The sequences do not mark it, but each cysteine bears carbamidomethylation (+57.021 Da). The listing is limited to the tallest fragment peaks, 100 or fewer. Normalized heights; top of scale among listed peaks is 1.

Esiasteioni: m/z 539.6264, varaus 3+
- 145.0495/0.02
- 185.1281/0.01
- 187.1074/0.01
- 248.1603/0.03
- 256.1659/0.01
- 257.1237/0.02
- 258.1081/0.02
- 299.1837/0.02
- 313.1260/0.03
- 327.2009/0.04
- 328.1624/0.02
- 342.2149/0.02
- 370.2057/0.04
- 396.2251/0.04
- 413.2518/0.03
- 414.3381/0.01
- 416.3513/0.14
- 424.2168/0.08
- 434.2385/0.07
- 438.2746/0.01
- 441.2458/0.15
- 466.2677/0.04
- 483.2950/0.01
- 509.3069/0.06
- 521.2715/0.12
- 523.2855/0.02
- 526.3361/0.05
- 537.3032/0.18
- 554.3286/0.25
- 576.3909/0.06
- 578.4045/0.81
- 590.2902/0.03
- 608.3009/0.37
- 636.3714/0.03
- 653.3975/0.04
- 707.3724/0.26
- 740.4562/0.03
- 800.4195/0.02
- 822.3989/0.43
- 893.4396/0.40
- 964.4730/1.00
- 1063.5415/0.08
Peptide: LAAANIVAADVSSWTK
Conf.: 0.99
Chemical formula: C72H117N19O23
Calculated monoisotopic mass: 1615.8570 Da
Precursor mass error: +0.2 ppm
Intensity explained: 74%
Peak identities: 248.1603 [y2], 434.2385 [y3], 521.2715 [y4], 608.3009 [y5], 707.3724 [y6], 822.3989 [y7], 893.4396 [y8], 964.4730 [y9], 1063.5415 [y10], 185.1281 [b2], 256.1659 [b3], 327.2009 [b4], 441.2458 [b5], 554.3286 [b6], 653.3975 [b7], 590.2902 [y5-18], 424.2168 [b5-17], 537.3032 [b6-17], 636.3714 [b7-17], 413.2518 [a5], 526.3361 [a6], 187.1074 [internal VS], 257.1237 [internal AAN], 258.1081 [internal AAD], 328.1624 [internal AAAN], 370.2057 [internal AANI]

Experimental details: The enzyme used for digestion was trypsin. Data were collected on Q Exactive.